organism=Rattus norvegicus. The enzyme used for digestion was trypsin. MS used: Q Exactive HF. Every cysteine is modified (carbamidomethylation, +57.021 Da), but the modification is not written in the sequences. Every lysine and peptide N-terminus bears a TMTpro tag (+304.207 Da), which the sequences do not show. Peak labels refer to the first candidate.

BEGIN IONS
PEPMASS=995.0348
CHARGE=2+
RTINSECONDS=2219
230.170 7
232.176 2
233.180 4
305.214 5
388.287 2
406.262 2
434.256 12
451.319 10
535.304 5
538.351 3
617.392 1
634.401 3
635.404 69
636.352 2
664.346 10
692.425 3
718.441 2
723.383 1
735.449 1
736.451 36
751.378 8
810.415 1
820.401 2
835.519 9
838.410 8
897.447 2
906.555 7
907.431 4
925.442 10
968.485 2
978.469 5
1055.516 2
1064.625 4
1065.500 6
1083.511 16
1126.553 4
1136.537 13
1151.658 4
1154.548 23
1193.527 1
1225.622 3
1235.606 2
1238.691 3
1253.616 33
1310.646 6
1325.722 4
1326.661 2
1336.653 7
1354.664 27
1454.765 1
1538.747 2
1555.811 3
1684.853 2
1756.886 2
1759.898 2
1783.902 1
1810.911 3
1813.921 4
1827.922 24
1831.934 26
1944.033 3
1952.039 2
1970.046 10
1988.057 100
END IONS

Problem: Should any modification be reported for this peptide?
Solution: None to report.

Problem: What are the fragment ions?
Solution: 451.319 = y1; 538.351 = y2; 635.404 = y3; 736.451 = y4; 835.519 = y5; 906.555 = y6; 1064.625 = y8; 1151.658 = y9; 1238.691 = y10; 1325.722 = y11; 1454.765 = y12; 1555.811 = y13; 434.256 = b1; 535.304 = b2; 664.346 = b3; 751.378 = b4; 838.410 = b5; 925.442 = b6; 1083.511 = b8; 1154.548 = b9; 1253.616 = b10; 1354.664 = b11; 1538.747 = b13; 617.392 = y3-18; 718.441 = y4-18; 820.401 = b5-18; 907.431 = b6-18; 978.469 = b7-18; 1065.500 = b8-18; 1136.537 = b9-18; 1235.606 = b10-18; 1336.653 = b11-18; 406.262 = a1; 636.352 = a3; 723.383 = a4; 810.415 = a5; 897.447 = a6; 1055.516 = a8; 1126.553 = a9; 1225.622 = a10; 1326.661 = a11; 305.214 = intact tag

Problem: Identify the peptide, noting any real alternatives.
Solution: ETESSSASAVTPSK
ID confidence: 0.99
Competing matches: nothing close

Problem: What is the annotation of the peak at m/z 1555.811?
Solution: At m/z 1555.811: y13, corresponding to the last 13 residues (TESSSASAVTPSK), charge 1+.